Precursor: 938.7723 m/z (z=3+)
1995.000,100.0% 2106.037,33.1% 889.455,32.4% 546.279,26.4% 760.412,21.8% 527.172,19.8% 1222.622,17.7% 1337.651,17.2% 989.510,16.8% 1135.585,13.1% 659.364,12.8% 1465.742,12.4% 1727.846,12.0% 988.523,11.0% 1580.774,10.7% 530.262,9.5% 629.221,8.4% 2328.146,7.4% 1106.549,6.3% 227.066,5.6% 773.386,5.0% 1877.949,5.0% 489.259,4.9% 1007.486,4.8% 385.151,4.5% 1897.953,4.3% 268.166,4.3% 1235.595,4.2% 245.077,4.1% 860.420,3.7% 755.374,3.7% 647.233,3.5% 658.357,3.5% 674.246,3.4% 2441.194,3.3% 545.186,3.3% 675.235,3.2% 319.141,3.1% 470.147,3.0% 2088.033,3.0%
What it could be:
#1 EDENGFQPGLFDKDSFVETLGGWAR [99%]
Modified residues: none
Elemental formula: C126H180N32O42
Monoisotopic mass: 2813.2933 Da
Bonds covered: 17 of 24
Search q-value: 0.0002
Protein: Biotin carboxylase (SMACR_09567, A0A8S8ZG96)
Position in protein: 1874-1898
Identified fragments:
m/z 227.066: b2-H2O
m/z 245.077: b2
m/z 268.166: internal-PGL
m/z 319.141: internal-NGF
m/z 489.259: y4
m/z 527.172: b5-H2O
m/z 530.262: internal-PGLFD
m/z 545.186: b5
m/z 546.279: y5
m/z 658.357: internal-PGLFDK
m/z 659.364: y6
m/z 674.246: b6-H2O
m/z 760.412: y7
m/z 889.455: y8
m/z 988.523: y9
m/z 1135.585: y10
m/z 1222.622: y11
m/z 1337.651: y12
m/z 1465.742: y13
m/z 1580.774: y14
m/z 1727.846: y15
m/z 1897.953: y17
m/z 1995.000: y18
m/z 2106.037: y19-NH3
m/z 2441.194: y22

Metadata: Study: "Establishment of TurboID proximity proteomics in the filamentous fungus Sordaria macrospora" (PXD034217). Sample organism: Sordaria macrospora. Sample conditions: material: mycelium; medium: Sordaria Westergaard's medium with 50 nM biotin and 40 mg/L arginine; time: 4 days growth; treatment: biotin boost 10 µM, 30 min; extract: biotin affinity purification (Strep-Tactin). Digestion enzyme: trypsin. Spectra were acquired on Q Exactive HF. Processing: isotope clusters collapsed and converted to charge 1; other peaks left as measured.